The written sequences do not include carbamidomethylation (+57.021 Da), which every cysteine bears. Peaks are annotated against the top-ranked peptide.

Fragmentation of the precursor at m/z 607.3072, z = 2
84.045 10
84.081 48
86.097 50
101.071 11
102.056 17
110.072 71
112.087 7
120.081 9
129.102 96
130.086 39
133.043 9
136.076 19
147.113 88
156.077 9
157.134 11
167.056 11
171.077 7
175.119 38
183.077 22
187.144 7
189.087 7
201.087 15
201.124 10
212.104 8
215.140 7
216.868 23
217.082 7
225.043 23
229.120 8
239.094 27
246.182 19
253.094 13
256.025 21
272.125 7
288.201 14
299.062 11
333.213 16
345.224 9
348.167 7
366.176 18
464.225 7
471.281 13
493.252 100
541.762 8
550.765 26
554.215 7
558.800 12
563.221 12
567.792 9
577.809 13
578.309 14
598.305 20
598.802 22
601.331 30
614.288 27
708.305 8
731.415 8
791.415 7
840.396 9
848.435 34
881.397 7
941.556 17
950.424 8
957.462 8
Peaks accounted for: [(84.045, "imm(E-H2O)"), (84.081, "imm(K-NH3)"), (86.097, "imm(L/I)"), (102.056, "imm(E)"), (110.072, "imm(H)"), (129.102, "y1-H2O"), (130.086, "y1-NH3"), (147.113, "y1"), (187.144, "int(TL-CO)"), (189.087, "int(DT-CO)"), (201.124, "a2"), (215.140, "int(TL)"), (217.082, "int(DT)"), (229.120, "b2"), (246.182, "y2"), (253.094, "int(DH)"), (333.213, "y3"), (348.167, "b3-H2O"), (366.176, "b3"), (493.252, "y9 2+"), (541.762, "y10-H2O 2+"), (550.765, "y10 2+"), (598.305, "precursor-H2O 2+"), (598.802, "precursor-H2O 2+ 13C"), (791.415, "y7"), (848.435, "y8"), (881.397, "b8"), (950.424, "b9-H2O")]
Leading candidate: LDHGDTLESVK 99%
Modified residues: none
Chemical formula: C51H84N14O20
Calculated monoisotopic mass: 1212.5986 Da
Explained intensity: 60%
Cleavages seen: 7 of 10
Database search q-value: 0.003
Observed mass: 1212.600 Da
Specificity: one end was not made by the enzyme
Stretches of unproven order: D5-E8

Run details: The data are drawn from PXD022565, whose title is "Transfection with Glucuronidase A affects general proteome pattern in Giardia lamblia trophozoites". Biological source: Giardia duodenalis assemblage B. Conditions of this sample: strain: WBC6; material: trophozoites; genotype: wild type (untransfected); medium: modified TYI-S-33. The peptides result from digestion with trypsin. The measurements used Q Exactive HF as the mass spectrometer and HCD for fragmentation.